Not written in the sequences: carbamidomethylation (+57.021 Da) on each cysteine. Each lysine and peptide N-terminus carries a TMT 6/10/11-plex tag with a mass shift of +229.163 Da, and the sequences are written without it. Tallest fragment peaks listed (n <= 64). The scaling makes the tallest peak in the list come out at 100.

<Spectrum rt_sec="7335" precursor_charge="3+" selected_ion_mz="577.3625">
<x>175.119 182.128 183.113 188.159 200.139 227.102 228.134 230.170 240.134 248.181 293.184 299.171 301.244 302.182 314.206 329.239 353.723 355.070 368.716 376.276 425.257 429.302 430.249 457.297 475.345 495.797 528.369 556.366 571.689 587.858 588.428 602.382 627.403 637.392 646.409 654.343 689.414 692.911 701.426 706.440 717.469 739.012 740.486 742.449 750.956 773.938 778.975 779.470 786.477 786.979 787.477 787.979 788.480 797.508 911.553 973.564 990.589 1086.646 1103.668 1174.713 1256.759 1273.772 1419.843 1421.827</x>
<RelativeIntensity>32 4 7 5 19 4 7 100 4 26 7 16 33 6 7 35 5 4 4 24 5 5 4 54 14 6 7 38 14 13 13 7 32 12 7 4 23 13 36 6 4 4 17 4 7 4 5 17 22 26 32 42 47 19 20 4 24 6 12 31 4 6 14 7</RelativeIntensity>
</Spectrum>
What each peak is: cleaved tag (230.17); b2 (457.30); b3 (556.37); y11^2 (701.43); b1 (329.24); a1 (301.24); b4 (627.40); y1 (175.12); y9 (1174.71); y7 (990.59); y4-NH3 (689.41); b7 (911.55); b6 (797.51); QV-CO internal (200.14); b5 (740.49); QVA internal (299.17); p-NH3^3 (571.69); y9^2 (587.86); y11-NH3^2 (692.91); y10^2 (637.39); y8 (1103.67); y3-NH3 (602.38); QV internal (228.13); a3 (528.37); y4 (706.44); y7^2 (495.80); y8-NH3 (1086.65); y10 (1273.77); a2 (429.30); y4^2 (353.72); y7-NH3 (973.56); y10-NH3 (1256.76)
Sequence: VQVALGNISSKR
ID confidence: very high, 99%
Alternative assignments: none found
Elemental formula: C70[13C]8H138N20[15N]2O21
Monoisotopic mass: 1729.0616 Da
Intensity explained: 63%
Backbone bonds with an ion: 9 of 11
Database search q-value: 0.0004
Source protein: Dynactin subunit 3 (DCTN3, O75935)
Protein positions: 40-51
Species: Homo sapiens
Measured neutral mass: 1729.066 Da
Order taken from the database: S9-K11

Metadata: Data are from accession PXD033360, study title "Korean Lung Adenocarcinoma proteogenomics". Sample source (organism): Homo sapiens. Recorded for this sample: material: lung tissue; clinical group: never-smoker lung adenocarcinoma without EGFR or ALK alteration; extract: tryptic peptides, high-pH reversed-phase fraction, global proteome; fraction: 2. Enzyme: trypsin. The instrument in this experiment was Q Exactive; ions were fragmented by HCD.